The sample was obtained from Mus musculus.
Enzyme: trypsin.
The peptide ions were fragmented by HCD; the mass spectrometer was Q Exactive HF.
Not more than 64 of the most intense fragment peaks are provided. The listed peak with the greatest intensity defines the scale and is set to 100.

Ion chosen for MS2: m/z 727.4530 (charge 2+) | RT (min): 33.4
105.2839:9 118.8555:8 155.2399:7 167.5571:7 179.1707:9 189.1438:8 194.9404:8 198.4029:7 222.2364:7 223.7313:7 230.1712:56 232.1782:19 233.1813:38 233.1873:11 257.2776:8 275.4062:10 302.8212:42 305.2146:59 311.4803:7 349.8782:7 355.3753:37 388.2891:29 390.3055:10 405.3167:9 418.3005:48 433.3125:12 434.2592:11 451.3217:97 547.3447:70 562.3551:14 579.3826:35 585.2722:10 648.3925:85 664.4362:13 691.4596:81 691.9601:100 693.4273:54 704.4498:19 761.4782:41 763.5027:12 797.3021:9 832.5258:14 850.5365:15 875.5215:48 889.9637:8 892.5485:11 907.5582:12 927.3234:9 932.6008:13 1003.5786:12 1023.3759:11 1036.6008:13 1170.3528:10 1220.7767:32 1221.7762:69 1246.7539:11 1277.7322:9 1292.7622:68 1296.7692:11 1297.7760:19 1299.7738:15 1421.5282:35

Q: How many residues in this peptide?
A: 7 amino acid residues.

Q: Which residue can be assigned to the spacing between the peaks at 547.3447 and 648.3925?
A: Difference 101.0478, in line with threonine (T) (residue mass 101.0477).

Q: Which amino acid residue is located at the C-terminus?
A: Lysine, symbol K.

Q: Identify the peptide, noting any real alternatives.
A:
1. (+304.21)-LETLNQK(+304.21), 99%

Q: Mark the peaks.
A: 451.3217 [y1], 648.3925 [b3], 547.3447 [b2], 305.2146 [intact tag], 693.4273 [y3], 418.3005 [b1], 875.5215 [b5], 761.4782 [b4], 579.3826 [y2], 562.3551 [y2-NH3], 1036.6008 [y6], 1003.5786 [b6], 907.5582 [y5], 433.3125 [y1-H2O], 390.3055 [a1]

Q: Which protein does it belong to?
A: Fibronectin type III domain-containing protein 1 (Fndc1, A0A6I8MWX0), residues 551 to 557.

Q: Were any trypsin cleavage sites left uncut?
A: There are none.